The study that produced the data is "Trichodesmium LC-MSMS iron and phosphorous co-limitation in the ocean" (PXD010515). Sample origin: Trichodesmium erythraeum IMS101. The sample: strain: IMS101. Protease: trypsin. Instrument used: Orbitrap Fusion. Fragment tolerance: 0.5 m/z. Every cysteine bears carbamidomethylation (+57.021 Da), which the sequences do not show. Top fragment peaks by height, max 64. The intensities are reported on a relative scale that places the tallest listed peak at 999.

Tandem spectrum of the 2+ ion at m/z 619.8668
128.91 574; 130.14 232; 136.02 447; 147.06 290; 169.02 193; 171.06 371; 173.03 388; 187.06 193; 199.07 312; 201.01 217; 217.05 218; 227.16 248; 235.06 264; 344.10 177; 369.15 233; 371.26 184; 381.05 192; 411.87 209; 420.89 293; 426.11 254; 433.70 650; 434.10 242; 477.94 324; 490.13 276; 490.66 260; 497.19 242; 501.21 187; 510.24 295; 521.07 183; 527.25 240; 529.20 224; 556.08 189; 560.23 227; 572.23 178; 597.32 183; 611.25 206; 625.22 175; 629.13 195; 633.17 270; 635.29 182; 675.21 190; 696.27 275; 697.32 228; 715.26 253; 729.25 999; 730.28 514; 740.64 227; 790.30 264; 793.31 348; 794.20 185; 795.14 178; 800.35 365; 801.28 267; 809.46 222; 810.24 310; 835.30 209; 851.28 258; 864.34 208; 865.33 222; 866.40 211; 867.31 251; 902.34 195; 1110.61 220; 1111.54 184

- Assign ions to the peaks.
  - y1-H2O, 128.91
- y1, 147.06
- b2-NH3, 169.02
- b8^2, 433.70
- y4, 510.24
- y9^2, 527.25
- b6-NH3, 597.32
- y5, 625.22
- y6, 696.27
- b7, 729.25
- b7 iso1, 730.28
- y7, 809.46
- y10, 1110.61
- y10 iso1, 1111.54

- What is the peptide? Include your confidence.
  KGPFIADHLLK - 99%